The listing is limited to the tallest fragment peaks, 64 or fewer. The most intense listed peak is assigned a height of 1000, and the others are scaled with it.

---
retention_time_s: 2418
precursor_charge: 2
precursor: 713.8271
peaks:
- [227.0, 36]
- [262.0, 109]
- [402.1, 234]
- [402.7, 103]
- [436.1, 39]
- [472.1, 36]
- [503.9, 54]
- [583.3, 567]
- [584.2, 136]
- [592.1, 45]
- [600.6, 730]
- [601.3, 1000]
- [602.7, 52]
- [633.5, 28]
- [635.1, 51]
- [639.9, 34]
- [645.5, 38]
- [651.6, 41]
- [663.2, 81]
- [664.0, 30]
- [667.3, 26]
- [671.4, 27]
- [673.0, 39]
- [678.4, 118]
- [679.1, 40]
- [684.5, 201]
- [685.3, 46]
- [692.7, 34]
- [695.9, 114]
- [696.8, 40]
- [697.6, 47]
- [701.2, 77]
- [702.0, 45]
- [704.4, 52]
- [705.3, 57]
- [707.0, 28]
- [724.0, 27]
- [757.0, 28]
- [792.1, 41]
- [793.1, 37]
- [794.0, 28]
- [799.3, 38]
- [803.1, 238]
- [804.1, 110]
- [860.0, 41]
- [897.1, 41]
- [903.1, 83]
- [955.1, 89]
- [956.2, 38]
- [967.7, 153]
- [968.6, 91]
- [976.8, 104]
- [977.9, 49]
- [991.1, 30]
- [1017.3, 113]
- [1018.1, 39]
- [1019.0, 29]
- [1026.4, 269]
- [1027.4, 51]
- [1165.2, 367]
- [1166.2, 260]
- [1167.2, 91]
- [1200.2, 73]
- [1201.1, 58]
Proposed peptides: {"TC(cam)PIYENIC(cam)TR": "90%"}
PTMs: carbamidomethylation on C2 and carbamidomethylation on C9
Mass error: +1.1 ppm
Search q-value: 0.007
Precursor neutral mass: 1425.640 Da
Order not fixed by the main ion series: T1-C2, P3-I4, N7-I8, C9-R11
Fragment matches: b2 = 262.0, y3 = 436.1, b4 = 472.1, y9++ = 583.3, b5 = 635.1, y5 = 663.2, y5 M+1 = 664.0, y6 = 792.1, y7 = 955.1, y7 M+1 = 956.2, b8 = 991.1, y9 = 1165.2, y9 M+1 = 1166.2

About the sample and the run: Proteolytic enzyme: trypsin. Fragmentation = CID. Low-resolution MS/MS; allow 0.5 m/z on fragment masses.